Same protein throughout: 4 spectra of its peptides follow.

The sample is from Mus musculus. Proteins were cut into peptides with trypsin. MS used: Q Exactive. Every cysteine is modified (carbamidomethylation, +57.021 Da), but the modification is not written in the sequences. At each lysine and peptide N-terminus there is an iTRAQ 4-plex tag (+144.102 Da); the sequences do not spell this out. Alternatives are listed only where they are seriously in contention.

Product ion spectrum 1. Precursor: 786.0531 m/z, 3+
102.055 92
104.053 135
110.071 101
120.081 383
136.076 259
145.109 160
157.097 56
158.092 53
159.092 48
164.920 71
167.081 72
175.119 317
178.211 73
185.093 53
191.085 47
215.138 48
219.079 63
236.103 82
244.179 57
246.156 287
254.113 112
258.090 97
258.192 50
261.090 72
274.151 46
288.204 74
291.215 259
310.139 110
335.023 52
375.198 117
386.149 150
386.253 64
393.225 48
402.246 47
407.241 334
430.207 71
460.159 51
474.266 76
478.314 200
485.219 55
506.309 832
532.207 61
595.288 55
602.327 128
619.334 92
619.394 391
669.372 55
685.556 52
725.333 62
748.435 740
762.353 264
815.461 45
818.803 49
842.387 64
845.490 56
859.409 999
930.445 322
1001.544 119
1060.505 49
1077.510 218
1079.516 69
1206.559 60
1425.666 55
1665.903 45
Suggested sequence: VYVIEPSSMEFAPCQVEAR [0.99]
Labelled peaks: imm E at 102.055; imm M at 104.053; imm F at 120.081; imm Y at 136.076; tag ion at 145.109; int PS-CO at 157.097; y1-NH3 at 158.092; int PS-H2O at 167.081; y1 at 175.119; int PS at 185.093; int SM-CO at 191.085; int SM at 219.079; b1 at 244.179; y2 at 246.156; int PC at 258.090; int ME at 261.090; y3 at 375.198; int PCQ at 386.149; b2 at 407.241; y7²⁺ at 430.207; y4 at 474.266; a3 at 478.314; int PCQV at 485.219; b3 at 506.309; int PSSME at 532.207; y5 at 602.327; b4 at 619.394; b5 at 748.435; y6 at 762.353; y7-NH3 at 842.387; b6 at 845.490; y7 at 859.409; y8 at 930.445; b8-H2O at 1001.544; y9 at 1077.510; y10 at 1206.559

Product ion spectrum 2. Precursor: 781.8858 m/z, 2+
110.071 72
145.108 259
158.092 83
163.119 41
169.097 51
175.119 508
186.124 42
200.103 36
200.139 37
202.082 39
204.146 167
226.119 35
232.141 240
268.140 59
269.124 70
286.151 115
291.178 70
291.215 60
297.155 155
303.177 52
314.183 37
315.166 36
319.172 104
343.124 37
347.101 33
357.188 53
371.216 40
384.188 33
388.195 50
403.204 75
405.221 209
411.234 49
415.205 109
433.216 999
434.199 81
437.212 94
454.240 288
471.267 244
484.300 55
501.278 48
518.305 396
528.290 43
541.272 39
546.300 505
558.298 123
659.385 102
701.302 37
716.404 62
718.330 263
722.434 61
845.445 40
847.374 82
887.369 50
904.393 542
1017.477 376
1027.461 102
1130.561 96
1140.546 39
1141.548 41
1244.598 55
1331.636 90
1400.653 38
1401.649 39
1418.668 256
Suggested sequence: SSNLLGECSPAQR [0.99]
Labelled peaks: tag ion at 145.108; y1-NH3 at 158.092; int PA at 169.097; y1 at 175.119; int AQ at 200.103; int SN at 202.082; a1 at 204.146; b1 at 232.141; y2-NH3 at 286.151; a2 at 291.178; int PAQ at 297.155; y2 at 303.177; int SNL at 315.166; b2 at 319.172; int GEC at 347.101; y3-NH3 at 357.188; int SPAQ at 384.188; a3 at 405.221; b3-H2O at 415.205; b3 at 433.216; y4-NH3 at 454.240; y4 at 471.267; a4 at 518.305; b4-H2O at 528.290; y5-NH3 at 541.272; b4 at 546.300; y5 at 558.298; b5 at 659.385; y6-NH3 at 701.302; b6 at 716.404; y6 at 718.330; b7 at 845.445; y7 at 847.374; y8-NH3 at 887.369; y8 at 904.393; y9 at 1017.477; y10 at 1130.561; y11 at 1244.598; y12 at 1331.636

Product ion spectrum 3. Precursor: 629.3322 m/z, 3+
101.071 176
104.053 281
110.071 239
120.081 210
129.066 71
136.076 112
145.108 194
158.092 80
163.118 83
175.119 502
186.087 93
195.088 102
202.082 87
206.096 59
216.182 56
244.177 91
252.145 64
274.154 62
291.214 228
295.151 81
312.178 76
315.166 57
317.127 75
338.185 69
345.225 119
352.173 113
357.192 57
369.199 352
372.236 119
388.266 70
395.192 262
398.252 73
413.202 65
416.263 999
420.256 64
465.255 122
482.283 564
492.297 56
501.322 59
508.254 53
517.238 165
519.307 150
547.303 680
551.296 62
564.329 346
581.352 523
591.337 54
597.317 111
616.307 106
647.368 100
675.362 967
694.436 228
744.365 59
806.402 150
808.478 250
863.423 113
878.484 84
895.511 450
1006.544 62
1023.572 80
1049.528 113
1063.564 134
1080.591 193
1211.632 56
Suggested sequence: VTAMQMGQSNLVLGHR [0.99]
Labelled peaks: imm Q at 101.071; imm M at 104.053; imm H at 110.071; tag ion at 145.108; y1-NH3 at 158.092; y1 at 175.119; int GQ at 186.087; int GH at 195.088; int SN at 202.082; a1 at 216.182; b1 at 244.177; y2-NH3 at 295.151; y2 at 312.178; int SNL at 315.166; int QMG at 317.127; b2 at 345.225; y3-NH3 at 352.173; y3 at 369.199; a3 at 388.266; b3-H2O at 398.252; b3 at 416.263; y4-NH3 at 465.255; y4 at 482.283; a4 at 519.307; b4 at 547.303; y5-NH3 at 564.329; y5 at 581.352; y11-H2O²⁺ at 597.317; a5 at 647.368; b5 at 675.362; y6 at 694.436; b6 at 806.402; y7 at 808.478; b7 at 863.423; y8-NH3 at 878.484; y8 at 895.511; y9-NH3 at 1006.544; y9 at 1023.572; y10-NH3 at 1063.564; y10 at 1080.591; y11 at 1211.632

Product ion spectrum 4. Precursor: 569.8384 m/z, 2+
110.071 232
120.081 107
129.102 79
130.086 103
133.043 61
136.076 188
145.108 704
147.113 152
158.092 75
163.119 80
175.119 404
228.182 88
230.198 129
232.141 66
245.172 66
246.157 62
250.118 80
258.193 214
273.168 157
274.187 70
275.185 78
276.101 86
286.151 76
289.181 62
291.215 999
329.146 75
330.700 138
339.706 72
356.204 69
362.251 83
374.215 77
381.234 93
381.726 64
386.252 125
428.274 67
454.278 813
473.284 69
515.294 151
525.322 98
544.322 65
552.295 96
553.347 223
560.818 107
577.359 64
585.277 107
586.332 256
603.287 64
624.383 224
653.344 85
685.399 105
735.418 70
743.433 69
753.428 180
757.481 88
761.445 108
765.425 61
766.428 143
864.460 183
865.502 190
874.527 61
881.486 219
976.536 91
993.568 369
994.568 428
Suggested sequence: IQEAVYK [0.99]
Labelled peaks: imm Y at 136.076; tag ion at 145.108; a1 at 230.198; b1 at 258.193; y1-NH3 at 274.187; y1 at 291.215; int QEA at 329.146; b2 at 386.252; y2 at 454.278; b3 at 515.294; y3 at 553.347; b4 at 586.332; y4 at 624.383; b5 at 685.399; y5-H2O at 735.418; y5 at 753.428; y6-NH3 at 864.460; y6 at 881.486

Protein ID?
Nuclear pore membrane glycoprotein 210 (Nup210, Q9QY81).